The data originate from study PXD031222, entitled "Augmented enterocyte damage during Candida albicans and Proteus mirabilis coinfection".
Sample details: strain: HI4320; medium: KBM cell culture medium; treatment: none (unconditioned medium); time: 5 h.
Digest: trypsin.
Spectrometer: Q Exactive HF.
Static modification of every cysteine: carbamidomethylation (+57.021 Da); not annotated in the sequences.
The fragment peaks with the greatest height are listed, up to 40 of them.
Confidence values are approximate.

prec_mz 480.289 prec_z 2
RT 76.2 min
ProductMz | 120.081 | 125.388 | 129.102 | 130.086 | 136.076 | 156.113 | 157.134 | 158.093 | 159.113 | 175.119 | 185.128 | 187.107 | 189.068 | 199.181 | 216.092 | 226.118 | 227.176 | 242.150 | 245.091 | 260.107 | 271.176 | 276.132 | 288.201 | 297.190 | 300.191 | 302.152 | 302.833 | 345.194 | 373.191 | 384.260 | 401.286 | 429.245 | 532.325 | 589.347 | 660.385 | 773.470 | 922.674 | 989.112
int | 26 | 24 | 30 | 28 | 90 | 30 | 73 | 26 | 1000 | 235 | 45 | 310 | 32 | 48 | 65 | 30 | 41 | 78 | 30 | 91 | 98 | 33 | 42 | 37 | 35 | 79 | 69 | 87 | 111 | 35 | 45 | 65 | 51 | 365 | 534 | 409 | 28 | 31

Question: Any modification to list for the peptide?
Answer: No, nothing to report.

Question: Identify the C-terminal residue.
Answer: Arginine, i.e. R.

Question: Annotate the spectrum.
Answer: 175.119 -> y1, 288.201 -> y2, 401.286 -> y3, 532.325 -> y4, 589.347 -> y5, 660.385 -> y6, 773.470 -> y7, 187.107 -> b2, 300.191 -> b3, 158.093 -> y1-NH3, 271.176 -> y2-NH3, 384.260 -> y3-NH3, 159.113 -> a2, 157.134 -> int(IA-CO), 185.128 -> int(IA), 189.068 -> int(GM), 199.181 -> int(II-CO), 227.176 -> int(II), 242.150 -> int(IAG), 260.107 -> int(AGM), 302.152 -> int(GMI), 373.191 -> int(IAGM)

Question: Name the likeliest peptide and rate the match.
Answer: SVIAGMIIR [99%]

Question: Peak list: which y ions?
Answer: y1, y2, y3, y4, y5, y6 and y7.

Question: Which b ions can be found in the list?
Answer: b2 and b3.

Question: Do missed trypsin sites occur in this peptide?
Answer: Missed sites: 0.